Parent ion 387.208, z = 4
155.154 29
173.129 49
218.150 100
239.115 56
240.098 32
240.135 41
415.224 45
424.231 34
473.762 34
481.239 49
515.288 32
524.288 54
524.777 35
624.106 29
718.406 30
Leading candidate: QQLETVEKEKDAK - good, 90%
Mods: none; Formula: C65H112N18O25; Calculated mass: 1544.8046 Da; Intensity explained: 72%; Bonds covered: 5 of 12; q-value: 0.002; From protein: Nuclear mitotic apparatus protein 1 (Numa1, E9Q7G0); Position in protein: 598-610; Protein's organism: Mus musculus; Neutral mass: 1544.803 Da; Residues the ladder does not order: Q1-E4, K8-D11, A12-K13
Matched peaks: 218.150 y2; 718.406 y6; 424.231 y7^2; 473.762 y8^2; 524.288 y9^2; 415.224 y7-H2O^2; 515.288 y9-H2O^2; 239.115 b2-H2O; 240.098 b2-NH3; 481.239 b4-H2O

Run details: The analysed material came from Mus musculus. Peptides were generated by digestion with trypsin. Instrument: Orbitrap Exploris 480, HCD.